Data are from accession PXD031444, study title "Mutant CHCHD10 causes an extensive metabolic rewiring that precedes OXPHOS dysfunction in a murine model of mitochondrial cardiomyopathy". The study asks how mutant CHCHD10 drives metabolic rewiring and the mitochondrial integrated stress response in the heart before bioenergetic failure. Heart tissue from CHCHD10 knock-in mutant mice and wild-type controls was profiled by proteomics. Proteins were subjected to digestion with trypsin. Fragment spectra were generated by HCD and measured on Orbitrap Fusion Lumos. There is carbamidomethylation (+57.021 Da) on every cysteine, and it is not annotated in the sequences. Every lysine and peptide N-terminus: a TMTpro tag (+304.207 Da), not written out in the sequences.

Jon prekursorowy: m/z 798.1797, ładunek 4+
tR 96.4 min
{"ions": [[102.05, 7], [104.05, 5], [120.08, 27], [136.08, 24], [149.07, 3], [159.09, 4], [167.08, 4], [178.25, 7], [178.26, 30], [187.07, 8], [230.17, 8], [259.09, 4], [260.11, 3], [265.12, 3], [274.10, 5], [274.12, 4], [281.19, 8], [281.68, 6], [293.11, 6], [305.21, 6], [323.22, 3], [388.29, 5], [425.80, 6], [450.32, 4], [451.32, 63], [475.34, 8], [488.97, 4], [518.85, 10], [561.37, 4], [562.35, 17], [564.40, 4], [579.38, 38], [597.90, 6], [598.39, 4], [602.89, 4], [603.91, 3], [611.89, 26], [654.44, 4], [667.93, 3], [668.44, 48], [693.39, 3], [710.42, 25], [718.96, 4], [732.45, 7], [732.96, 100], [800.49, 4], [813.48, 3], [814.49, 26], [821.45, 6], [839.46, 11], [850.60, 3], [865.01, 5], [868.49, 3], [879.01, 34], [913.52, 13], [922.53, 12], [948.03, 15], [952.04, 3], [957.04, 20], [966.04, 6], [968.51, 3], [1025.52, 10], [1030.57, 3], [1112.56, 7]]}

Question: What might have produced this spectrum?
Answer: KIVSWLEYESSFSGEEMQK
Certainty: 99%

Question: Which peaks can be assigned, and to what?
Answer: y1 = 451.32, y2 = 579.38, y3 = 710.42, y4 = 839.46, y5 = 968.51, y6 = 1025.52, y7 = 1112.56, b2 = 850.60, b2++ = 425.80, b3++ = 475.34, b4++ = 518.85, b5++ = 611.89, b6++ = 668.44, b7++ = 732.96, b8++ = 814.49, b9++ = 879.01, b10++ = 922.53, b11++ = 966.04, y2-H2O = 561.37, y2-NH3 = 562.35, y2-NH3++ = 281.68, y3-NH3 = 693.39, y4-H2O = 821.45, b5-H2O++ = 602.89, b10-H2O++ = 913.52, b11-H2O++ = 957.04, b12-H2O++ = 1030.57, int. GE = 187.07, int. EE = 259.09, int. MQ = 260.11, int. EY-CO = 265.12, int. SGE = 274.10, int. SW = 274.12, int. EY = 293.11, immonium E = 102.05, immonium M = 104.05, immonium F = 120.08, immonium Y = 136.08, immonium W = 159.09, whole tag = 305.21